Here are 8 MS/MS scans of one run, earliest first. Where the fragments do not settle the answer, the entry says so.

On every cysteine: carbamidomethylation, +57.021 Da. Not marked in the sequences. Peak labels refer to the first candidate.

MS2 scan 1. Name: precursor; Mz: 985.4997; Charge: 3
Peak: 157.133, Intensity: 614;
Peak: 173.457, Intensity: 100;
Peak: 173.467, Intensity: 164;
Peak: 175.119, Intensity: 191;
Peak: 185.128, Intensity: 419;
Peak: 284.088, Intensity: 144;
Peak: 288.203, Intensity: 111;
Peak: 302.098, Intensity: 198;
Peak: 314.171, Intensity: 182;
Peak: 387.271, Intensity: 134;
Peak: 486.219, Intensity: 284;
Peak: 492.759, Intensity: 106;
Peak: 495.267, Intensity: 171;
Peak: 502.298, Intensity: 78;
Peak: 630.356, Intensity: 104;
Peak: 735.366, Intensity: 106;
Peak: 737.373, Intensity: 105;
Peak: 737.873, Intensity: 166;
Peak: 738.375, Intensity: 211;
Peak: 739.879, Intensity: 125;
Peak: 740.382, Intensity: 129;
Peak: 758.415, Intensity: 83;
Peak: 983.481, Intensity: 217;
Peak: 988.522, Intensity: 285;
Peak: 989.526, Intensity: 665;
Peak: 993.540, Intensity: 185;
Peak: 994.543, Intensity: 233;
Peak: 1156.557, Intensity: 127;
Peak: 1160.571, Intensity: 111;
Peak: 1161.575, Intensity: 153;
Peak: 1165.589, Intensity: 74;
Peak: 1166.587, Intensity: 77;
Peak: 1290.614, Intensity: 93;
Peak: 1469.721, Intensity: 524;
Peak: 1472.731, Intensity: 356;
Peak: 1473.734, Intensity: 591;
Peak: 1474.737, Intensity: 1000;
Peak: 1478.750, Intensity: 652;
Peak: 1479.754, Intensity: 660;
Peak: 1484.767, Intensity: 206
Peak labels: 175.119 -> y1 +R, 288.203 -> y2 +L, 993.540 -> b8, 1478.750 -> b13, 739.879 -> b13^2, 740.382 -> b13^2 M+1, 994.543 -> b8 M+1, 1479.754 -> b13 M+1
Matches:
1. VLFYNKDLLDEAGVDPASITDWDSLR with an M+2 precursor, probability 45%

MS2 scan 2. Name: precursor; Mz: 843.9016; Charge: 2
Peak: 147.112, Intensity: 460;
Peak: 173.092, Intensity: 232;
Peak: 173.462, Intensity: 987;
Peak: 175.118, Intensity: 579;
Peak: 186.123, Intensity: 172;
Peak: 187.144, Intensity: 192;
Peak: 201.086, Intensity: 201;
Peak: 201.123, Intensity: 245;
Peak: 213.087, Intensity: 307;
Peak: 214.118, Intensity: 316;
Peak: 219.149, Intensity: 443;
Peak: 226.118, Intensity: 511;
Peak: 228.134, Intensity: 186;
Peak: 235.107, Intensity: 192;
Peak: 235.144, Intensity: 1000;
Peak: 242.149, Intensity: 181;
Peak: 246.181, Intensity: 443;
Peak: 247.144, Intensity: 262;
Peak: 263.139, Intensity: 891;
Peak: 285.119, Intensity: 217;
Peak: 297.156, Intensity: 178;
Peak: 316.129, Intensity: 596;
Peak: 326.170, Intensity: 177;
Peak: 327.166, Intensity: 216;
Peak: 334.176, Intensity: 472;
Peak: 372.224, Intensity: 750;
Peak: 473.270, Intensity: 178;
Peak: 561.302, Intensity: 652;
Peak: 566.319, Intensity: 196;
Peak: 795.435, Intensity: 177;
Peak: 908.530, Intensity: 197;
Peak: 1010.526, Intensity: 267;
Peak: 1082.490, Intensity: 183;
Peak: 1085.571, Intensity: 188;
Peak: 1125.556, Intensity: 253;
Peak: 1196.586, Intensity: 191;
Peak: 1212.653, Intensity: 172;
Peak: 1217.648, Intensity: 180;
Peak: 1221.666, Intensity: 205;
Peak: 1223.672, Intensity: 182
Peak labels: 175.118 -> y1 +R, 795.435 -> y7, 1010.526 -> y9 +TN, 1125.556 -> y10 +D, 1196.586 -> y11 +A, 247.144 -> b2 +VF, 219.149 -> a2
Matches:
1. VFEDADTNGTSIVYR, probability 90%

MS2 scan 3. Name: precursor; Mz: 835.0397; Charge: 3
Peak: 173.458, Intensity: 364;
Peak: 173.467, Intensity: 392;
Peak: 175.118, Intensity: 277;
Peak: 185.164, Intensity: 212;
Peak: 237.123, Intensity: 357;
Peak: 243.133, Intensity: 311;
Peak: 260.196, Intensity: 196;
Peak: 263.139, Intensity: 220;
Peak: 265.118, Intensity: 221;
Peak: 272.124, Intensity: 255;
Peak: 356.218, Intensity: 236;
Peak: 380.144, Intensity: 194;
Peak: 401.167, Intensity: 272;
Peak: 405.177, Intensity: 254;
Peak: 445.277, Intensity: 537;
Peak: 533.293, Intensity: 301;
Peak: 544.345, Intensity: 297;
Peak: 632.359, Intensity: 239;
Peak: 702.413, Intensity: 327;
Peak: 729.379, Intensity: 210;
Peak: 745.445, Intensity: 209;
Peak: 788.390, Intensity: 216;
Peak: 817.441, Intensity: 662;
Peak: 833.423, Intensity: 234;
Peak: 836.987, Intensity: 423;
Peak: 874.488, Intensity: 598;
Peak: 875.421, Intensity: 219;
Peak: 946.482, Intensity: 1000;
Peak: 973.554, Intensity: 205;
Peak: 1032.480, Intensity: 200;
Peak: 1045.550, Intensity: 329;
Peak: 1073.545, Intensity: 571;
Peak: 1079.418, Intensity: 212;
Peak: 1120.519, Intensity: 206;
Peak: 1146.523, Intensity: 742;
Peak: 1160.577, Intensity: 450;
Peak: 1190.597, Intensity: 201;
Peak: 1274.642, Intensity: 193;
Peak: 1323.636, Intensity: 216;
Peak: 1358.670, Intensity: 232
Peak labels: 260.196 -> y2 +IK, 445.277 -> y4 +GQ, 544.345 -> y5 +V, 702.413 -> y7 +SA, 817.441 -> y8 +D, 946.482 -> y9 +E, 1045.550 -> y10 +V, 1160.577 -> y11 +D, 1323.636 -> y12 +Y, 1079.418 -> b9, 380.144 -> int(TYD)
Matches:
1. GEPDHWNNETYDVEDSAVGQIK, probability 90%

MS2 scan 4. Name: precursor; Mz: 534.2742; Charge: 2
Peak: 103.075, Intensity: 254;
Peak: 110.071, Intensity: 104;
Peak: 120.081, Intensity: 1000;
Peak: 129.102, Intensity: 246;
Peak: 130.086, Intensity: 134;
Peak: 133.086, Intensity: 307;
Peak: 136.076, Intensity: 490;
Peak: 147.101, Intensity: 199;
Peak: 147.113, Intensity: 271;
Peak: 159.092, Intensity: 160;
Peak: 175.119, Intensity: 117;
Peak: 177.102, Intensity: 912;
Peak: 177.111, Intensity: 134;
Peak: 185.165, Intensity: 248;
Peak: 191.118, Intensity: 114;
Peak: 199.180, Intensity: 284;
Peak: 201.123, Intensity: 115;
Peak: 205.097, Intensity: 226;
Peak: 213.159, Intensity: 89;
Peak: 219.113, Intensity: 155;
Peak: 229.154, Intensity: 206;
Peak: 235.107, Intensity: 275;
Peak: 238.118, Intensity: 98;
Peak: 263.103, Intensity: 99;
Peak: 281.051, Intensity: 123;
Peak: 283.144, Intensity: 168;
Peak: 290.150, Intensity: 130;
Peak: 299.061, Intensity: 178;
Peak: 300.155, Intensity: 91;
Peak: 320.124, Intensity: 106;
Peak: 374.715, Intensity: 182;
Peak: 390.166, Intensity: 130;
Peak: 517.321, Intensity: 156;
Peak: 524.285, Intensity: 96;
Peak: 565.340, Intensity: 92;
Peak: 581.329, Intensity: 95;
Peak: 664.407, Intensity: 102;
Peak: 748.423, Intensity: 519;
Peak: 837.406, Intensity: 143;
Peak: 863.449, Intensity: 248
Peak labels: no assignments
Matches: unassigned

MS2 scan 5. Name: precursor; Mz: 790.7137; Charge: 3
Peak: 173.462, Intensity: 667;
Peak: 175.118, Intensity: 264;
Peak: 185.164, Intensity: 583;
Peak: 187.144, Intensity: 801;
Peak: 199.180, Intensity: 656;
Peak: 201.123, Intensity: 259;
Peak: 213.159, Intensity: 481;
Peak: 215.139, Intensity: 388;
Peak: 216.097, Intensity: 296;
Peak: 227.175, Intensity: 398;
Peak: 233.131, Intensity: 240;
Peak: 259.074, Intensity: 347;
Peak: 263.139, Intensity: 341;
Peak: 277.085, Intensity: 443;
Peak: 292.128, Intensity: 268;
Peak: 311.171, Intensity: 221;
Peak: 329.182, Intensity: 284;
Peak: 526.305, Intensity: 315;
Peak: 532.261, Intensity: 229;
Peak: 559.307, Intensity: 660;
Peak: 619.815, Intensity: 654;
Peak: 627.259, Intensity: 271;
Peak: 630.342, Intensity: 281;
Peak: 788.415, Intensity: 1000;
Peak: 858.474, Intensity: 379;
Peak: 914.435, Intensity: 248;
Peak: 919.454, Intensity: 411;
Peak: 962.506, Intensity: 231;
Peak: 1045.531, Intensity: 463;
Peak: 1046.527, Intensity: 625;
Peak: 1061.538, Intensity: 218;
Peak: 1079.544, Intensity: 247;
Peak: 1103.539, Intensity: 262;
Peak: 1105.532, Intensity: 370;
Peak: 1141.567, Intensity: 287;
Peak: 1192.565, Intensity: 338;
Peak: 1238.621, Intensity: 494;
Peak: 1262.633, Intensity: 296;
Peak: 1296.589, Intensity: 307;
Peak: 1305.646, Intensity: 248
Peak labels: 1141.567 -> y10, 1238.621 -> y11 +P, 619.815 -> y11^2
Matches:
1. THADAGSLYNTPPAYGIYICGK with an M+1 precursor, probability 45%

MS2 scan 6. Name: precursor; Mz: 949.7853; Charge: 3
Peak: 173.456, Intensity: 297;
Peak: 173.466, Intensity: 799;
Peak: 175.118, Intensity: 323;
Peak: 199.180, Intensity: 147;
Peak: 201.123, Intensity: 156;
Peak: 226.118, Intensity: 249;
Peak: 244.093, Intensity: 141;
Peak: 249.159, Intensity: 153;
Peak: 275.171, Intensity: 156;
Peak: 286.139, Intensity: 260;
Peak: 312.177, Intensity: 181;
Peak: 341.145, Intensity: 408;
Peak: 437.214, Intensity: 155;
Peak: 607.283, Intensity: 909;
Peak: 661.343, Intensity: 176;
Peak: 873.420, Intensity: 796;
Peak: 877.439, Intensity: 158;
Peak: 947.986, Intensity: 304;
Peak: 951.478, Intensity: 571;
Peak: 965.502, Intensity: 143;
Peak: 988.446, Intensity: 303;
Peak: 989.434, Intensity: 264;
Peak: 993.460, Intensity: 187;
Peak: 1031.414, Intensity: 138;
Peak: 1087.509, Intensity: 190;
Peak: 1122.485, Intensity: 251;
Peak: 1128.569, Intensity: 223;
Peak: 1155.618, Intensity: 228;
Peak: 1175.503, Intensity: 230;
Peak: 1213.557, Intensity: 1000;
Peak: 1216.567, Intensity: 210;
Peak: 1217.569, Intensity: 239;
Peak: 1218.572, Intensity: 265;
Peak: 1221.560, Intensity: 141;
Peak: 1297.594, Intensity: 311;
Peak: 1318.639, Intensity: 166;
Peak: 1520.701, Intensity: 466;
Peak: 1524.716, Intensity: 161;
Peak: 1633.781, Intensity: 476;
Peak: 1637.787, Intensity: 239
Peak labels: 175.118 -> y1 +R, 312.177 -> y2 +H, 661.343 -> y5 +SYV, 873.420 -> y7 +PD, 437.214 -> y7^2, 988.446 -> y8 +D, 1213.557 -> y10 +PQ, 607.283 -> y10^2, 286.139 -> b3 +GLD, 965.502 -> b10, 1128.569 -> b11 +Y, 1520.701 -> b14 +NYD, 1633.781 -> b15 +I, 201.123 -> int(IS), 226.118 -> int(PQ), 244.093 -> int(QD), 341.145 -> int(PQD)
Matches:
1. GLDISGVSHVYNYDIPQDPDSYVHR with an M+1 precursor, probability 90%

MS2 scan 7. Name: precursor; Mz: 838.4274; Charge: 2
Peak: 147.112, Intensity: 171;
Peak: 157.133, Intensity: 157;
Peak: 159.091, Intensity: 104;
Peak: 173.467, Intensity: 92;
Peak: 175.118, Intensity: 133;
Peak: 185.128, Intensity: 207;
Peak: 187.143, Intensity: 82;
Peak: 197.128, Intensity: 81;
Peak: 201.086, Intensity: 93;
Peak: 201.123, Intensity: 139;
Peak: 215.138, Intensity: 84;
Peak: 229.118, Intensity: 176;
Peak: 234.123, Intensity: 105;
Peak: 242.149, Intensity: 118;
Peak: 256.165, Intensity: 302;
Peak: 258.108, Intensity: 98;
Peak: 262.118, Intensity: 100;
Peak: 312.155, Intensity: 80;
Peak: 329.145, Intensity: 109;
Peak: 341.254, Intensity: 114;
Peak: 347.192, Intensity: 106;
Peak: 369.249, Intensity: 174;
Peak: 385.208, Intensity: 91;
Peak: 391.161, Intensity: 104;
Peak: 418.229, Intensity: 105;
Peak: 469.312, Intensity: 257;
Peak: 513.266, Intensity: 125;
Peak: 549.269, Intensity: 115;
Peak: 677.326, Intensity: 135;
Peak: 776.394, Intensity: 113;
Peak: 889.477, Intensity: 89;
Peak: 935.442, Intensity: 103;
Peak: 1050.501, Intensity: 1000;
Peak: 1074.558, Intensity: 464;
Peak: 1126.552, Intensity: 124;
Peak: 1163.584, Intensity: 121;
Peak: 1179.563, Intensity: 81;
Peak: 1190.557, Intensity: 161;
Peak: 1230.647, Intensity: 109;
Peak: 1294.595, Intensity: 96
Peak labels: 175.118 -> y1 +R, 1050.501 -> y9, 1163.584 -> y10 +L, 185.128 -> b2 +IA, 242.149 -> b3 +G, 385.208 -> b4 +E(me), 513.266 -> b5 +Q, 677.326 -> y6-NH3, 776.394 -> y7-NH3, 935.442 -> y8-H2O, 157.133 -> a2, 329.145 -> int(GE(me)Q)
Matches:
1. IAGE(me)QLPCVFDVSAR, probability 40%

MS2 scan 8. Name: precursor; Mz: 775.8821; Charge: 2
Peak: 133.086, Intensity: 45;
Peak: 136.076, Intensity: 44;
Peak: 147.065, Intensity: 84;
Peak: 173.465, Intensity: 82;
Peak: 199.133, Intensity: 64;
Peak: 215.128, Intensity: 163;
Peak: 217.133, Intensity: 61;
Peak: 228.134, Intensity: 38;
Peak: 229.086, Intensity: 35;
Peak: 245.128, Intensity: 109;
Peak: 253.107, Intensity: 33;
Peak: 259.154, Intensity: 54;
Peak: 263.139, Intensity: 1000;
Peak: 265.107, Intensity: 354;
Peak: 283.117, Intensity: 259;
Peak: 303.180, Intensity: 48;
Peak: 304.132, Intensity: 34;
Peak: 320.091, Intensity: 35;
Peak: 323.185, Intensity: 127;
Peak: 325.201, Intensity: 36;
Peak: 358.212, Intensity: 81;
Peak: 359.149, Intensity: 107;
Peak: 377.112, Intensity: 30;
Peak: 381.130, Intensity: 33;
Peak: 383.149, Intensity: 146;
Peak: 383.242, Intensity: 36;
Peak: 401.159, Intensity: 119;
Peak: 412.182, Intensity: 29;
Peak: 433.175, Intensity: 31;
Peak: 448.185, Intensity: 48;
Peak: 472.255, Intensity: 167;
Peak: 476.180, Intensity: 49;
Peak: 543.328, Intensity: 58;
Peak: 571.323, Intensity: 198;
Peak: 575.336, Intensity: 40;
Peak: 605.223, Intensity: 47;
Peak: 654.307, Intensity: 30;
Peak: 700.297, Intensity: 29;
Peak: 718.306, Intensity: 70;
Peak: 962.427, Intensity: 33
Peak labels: 263.139 -> y2 +PF, 320.091 -> b3 +GDM(ox), 377.112 -> b4 +G, 476.180 -> b5 +V, 605.223 -> b6 +E, 718.306 -> b7 +I, 962.427 -> b9 +PF, 245.128 -> y2-H2O, 412.182 -> b5-CH4SO, 654.307 -> b7-CH4SO, 700.297 -> b7-H2O, 448.185 -> a5, 304.132 -> int(M(ox)GV), 358.212 -> int(IPF), 433.175 -> int(M(ox)GVE), 472.255 -> int(PFIN), 571.323 -> int(PFINV)
Matches:
1. GDM(ox)GVEIPFINVPF, probability 99%

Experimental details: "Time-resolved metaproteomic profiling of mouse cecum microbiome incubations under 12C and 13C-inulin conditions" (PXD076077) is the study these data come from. Cecal microbial cells incubated anaerobically at 37 °C in 10-fold diluted Gifu medium with 4 g/l inulin or U-13C-inulin; proteins trypsin-digested; label-free DDA LC-MS/MS on Orbitrap Fusion. Proteolysis: trypsin. Acquisition: HCD on Orbitrap Fusion.